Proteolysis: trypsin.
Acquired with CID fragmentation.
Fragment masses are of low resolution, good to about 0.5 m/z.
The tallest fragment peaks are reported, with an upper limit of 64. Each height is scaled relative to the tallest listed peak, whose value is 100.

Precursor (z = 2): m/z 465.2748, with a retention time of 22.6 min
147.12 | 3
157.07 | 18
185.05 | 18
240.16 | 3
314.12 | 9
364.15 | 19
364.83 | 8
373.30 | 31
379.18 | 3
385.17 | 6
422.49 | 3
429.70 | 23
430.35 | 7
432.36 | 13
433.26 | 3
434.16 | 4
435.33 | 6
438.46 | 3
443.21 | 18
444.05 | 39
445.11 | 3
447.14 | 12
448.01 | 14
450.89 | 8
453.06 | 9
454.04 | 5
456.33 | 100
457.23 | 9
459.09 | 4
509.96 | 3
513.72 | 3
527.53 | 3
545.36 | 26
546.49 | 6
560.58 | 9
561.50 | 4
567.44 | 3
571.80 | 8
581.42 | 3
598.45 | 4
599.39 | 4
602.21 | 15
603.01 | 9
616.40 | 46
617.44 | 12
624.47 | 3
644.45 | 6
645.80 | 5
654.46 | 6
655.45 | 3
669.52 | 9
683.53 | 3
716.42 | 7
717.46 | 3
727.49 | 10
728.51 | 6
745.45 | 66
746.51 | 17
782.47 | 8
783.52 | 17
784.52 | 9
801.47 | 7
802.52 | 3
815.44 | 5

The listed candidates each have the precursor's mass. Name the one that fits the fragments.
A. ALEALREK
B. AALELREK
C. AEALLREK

A, peptide ALEALREK. Matched b and y ions: 12 for A, 7 for B and 8 for C.

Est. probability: 0.99
Assigned peaks: 456.33 is prec-H2O++, 745.45 is y6, 616.40 is y5, 373.30 is y6++, 545.36 is y4, 429.70 is y7++, 157.07 is a2, 185.05 is b2, 783.52 is b7, 746.51 is y6 M+1, 432.36 is y3, 617.44 is y5 M+1, 727.49 is y6-H2O, 784.52 is b7 M+1, 314.12 is b3, 546.49 is y4 M+1, 385.17 is b4, 654.46 is b6, 599.39 is y5-NH3, 598.45 is y5-H2O, 433.26 is y3 M+1, 147.12 is y1, 655.45 is b6 M+1